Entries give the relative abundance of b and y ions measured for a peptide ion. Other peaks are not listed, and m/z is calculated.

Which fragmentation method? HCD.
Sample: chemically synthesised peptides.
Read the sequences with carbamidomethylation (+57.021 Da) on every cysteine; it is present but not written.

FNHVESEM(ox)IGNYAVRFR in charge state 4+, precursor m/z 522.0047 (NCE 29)
175.119|30 = y(1)
262.119|10 = b(2)
322.187|10 = y(2)
357.664|10 = b(6)^2
365.873|10 = y(9)^3
399.178|90 = b(3)
406.232|20 = y(6)^2
414.885|30 = y(10)^3
422.185|40 = b(7)^2
463.254|80 = y(7)^2
491.764|999 = y(8)^2
495.703|70 = b(8)^2
498.246|70 = b(4)
548.307|659 = y(9)^2
621.824|230 = y(10)^2
627.289|90 = b(5)
686.346|20 = y(11)^2
714.321|50 = b(6)
729.862|30 = y(12)^2
843.363|80 = b(7)
990.399|60 = b(8)

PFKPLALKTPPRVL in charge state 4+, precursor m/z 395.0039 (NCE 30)
132.102|40 = y(1)
242.666|10 = y(4)^2
245.128|100 = b(2)
291.192|400 = y(5)^2
292.184|30 = b(5)^2
327.702|20 = b(6)^2
332.880|120 = b(9)^3
341.716|10 = y(6)^2
365.230|20 = b(10)^3
373.223|100 = b(3)
384.244|70 = b(7)^2
387.271|80 = y(3)
405.763|10 = y(7)^2
448.292|90 = b(8)^2
449.615|20 = b(12)^3
484.324|999 = y(4)
497.824|20 = y(9)^2
498.816|20 = b(9)^2
554.366|10 = y(10)^2
581.377|719 = y(5)
602.892|70 = y(11)^2
654.397|50 = b(6)
682.425|90 = y(6)
767.481|90 = b(7)
810.520|20 = y(7)

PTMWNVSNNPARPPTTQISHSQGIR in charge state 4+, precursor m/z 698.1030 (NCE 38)
175.119|535 = y(1)
199.108|848 = b(2)
288.203|30 = y(2)
330.148|192 = b(3)
345.224|111 = y(3)
349.191|172 = y(6)^2
392.707|111 = y(7)^2
449.249|20 = y(8)^2
473.283|182 = y(4)
516.228|81 = b(4)
560.315|737 = y(5)
582.652|40 = y(16)^3
620.666|30 = y(17)^3
630.270|111 = b(5)
662.852|81 = y(12)^2
687.691|30 = y(19)^3
697.374|464 = y(6)
711.378|343 = y(13)^2
729.339|81 = b(6)
784.406|838 = y(7)
789.429|111 = y(14)^2
824.948|71 = y(15)^2
873.474|999 = y(16)^2
897.490|303 = y(8)
930.495|303 = y(17)^2
987.517|333 = y(18)^2
1025.549|111 = y(9)
1031.033|919 = y(19)^2
1080.567|272 = y(20)^2
1126.596|81 = y(10)
1137.589|293 = y(21)^2
1227.644|30 = y(11)
1230.628|50 = y(22)^2
1324.697|91 = y(12)
1368.648|30 = b(12)
1421.750|444 = y(13)

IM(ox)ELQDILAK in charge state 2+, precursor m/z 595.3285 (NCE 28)
147.113|90 = y(1)
218.150|180 = y(2)
261.127|370 = b(2)
331.234|140 = y(3)
390.169|250 = b(3)
444.318|110 = y(4)
503.253|70 = b(4)
538.786|430 = y(9)^2
559.345|110 = y(5)
631.312|20 = b(5)
687.404|260 = y(6)
746.339|70 = b(6)
800.488|290 = y(7)
859.423|70 = b(7)
929.530|999 = y(8)
972.507|20 = b(8)
1043.544|10 = b(9)
1076.566|190 = y(9)

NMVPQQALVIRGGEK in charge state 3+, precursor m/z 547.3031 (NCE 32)
147.113|20 = y(1)
246.091|310 = b(2)
345.159|220 = b(3)
390.198|20 = y(4)
535.819|30 = y(10)^2
546.299|40 = y(5)
599.849|70 = y(11)^2
648.375|999 = y(12)^2
659.383|80 = y(6)
697.909|230 = y(13)^2
758.452|80 = y(7)
871.536|80 = y(8)
942.573|130 = y(9)
1070.632|190 = y(10)
1198.690|20 = y(11)

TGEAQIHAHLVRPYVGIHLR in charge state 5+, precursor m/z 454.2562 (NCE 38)
159.076|929 = b(2)
175.119|869 = y(1)
213.135|350 = y(3)^2
288.119|30 = b(3)
288.203|420 = y(2)
425.262|420 = y(3)
477.780|30 = y(8)^2
487.293|140 = y(12)^3
510.972|30 = y(13)^3
538.346|30 = y(4)
555.830|80 = y(9)^2
556.658|160 = y(14)^3
595.367|450 = y(5)
605.364|270 = y(10)^2
661.906|539 = y(11)^2
694.436|130 = y(6)
730.436|869 = y(12)^2
765.954|999 = y(13)^2
834.484|450 = y(14)^2
857.499|40 = y(7)
891.026|160 = y(15)^2
954.552|519 = y(8)

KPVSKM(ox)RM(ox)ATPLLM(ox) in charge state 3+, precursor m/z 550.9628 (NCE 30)
166.053|999 = y(1)
226.155|20 = b(2)
279.137|400 = y(2)
325.223|30 = b(3)
412.255|20 = b(4)
489.274|50 = y(4)
581.807|130 = b(10)^2
630.334|30 = b(11)^2
686.876|689 = b(12)^2
687.386|490 = b(6)
713.367|10 = y(12)^2
743.418|579 = b(13)^2
761.893|30 = y(13)^2

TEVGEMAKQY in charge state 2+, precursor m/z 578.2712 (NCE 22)
182.081|270 = y(1)
231.098|999 = b(2)
310.140|90 = y(2)
330.166|220 = b(3)
387.187|50 = b(4)
438.235|120 = y(3)
463.226|190 = y(8)^2
487.734|130 = b(9)^2
509.272|130 = y(4)
516.230|70 = b(5)
527.747|20 = y(9)^2
640.312|180 = y(5)
647.271|60 = b(6)
718.308|90 = b(7)
769.355|90 = y(6)
826.376|659 = y(7)
846.403|150 = b(8)
925.445|769 = y(8)
974.461|260 = b(9)
1054.487|10 = y(9)

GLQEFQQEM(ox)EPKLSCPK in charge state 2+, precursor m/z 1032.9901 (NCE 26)
171.113|30 = b(2)
244.166|609 = y(2)
299.171|160 = b(3)
404.196|360 = y(3)
428.214|200 = b(4)
491.228|410 = y(4)
575.282|280 = b(5)
604.312|240 = y(5)
703.341|190 = b(6)
745.853|210 = y(12)^2
819.387|629 = y(13)^2
829.460|999 = y(7)
831.400|120 = b(7)
883.908|410 = y(14)^2
911.411|40 = b(15)^2
947.937|370 = y(15)^2
958.503|270 = y(8)
960.442|230 = b(8)
1004.479|110 = y(16)^2
1105.538|290 = y(9)
1107.478|60 = b(9)
1234.581|310 = y(10)
1236.520|300 = b(10)
1362.639|300 = y(11)
1490.698|220 = y(12)
1574.752|130 = b(13)
1637.766|50 = y(13)
1661.784|50 = b(14)

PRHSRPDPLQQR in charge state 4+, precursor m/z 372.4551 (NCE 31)
175.119|120 = y(1)
196.114|10 = b(3)^2
254.161|40 = b(2)
282.816|500 = b(7)^3
303.178|140 = y(2)
315.167|10 = b(8)^3
317.680|40 = b(5)^2
366.207|20 = b(6)^2
423.720|999 = b(7)^2
431.236|400 = y(3)
472.246|490 = b(8)^2
528.789|60 = b(9)^2
544.320|20 = y(4)
617.326|20 = y(10)^2
634.353|20 = b(5)
641.373|30 = y(5)

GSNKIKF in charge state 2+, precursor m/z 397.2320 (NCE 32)
145.061|290 = b(2)
166.086|999 = y(1)
259.104|70 = b(3)
268.184|10 = y(4)^2
294.181|609 = y(2)
314.692|50 = b(6)^2
325.205|100 = y(5)^2
368.721|230 = y(6)^2
387.199|180 = b(4)
407.265|190 = y(3)
500.283|659 = b(5)
535.360|240 = y(4)
628.378|60 = b(6)
649.403|200 = y(5)
736.435|20 = y(6)

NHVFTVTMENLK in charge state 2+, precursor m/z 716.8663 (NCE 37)
147.113|120 = y(1)
252.109|999 = b(2)
260.197|70 = y(2)
351.178|360 = b(3)
374.240|130 = y(3)
468.247|30 = y(8)^2
498.246|40 = b(4)
503.282|100 = y(4)
599.294|30 = b(5)
634.323|70 = y(5)
698.362|10 = b(6)
735.371|110 = y(6)
799.410|30 = b(7)
834.439|50 = y(7)
935.487|60 = y(8)
1059.493|20 = b(9)
1082.555|160 = y(9)
1181.623|70 = y(10)

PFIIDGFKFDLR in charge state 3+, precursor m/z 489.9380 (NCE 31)
175.119|70 = y(1)
245.128|340 = b(2)
288.203|999 = y(2)
358.213|50 = b(3)
403.230|60 = y(3)
441.745|160 = y(7)^2
499.259|160 = y(8)^2
550.298|380 = y(4)
555.801|250 = y(9)^2
612.343|190 = y(10)^2
678.393|130 = y(5)
685.877|190 = y(11)^2
882.483|70 = y(7)
997.510|320 = y(8)
1110.594|160 = y(9)

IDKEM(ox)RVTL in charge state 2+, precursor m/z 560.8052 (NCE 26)
132.102|30 = y(1)
229.118|180 = b(2)
233.150|150 = y(2)
317.149|40 = b(5)^2
357.213|50 = b(3)
395.200|40 = b(6)^2
444.734|170 = b(7)^2
446.750|969 = y(7)^2
486.256|200 = b(4)
488.319|50 = y(4)
495.258|509 = b(8)^2
504.263|999 = y(8)^2
633.291|20 = b(5)
635.354|180 = y(5)
764.397|360 = y(6)
789.392|20 = b(6)
888.461|130 = b(7)
892.492|190 = y(7)
989.508|30 = b(8)
1007.519|130 = y(8)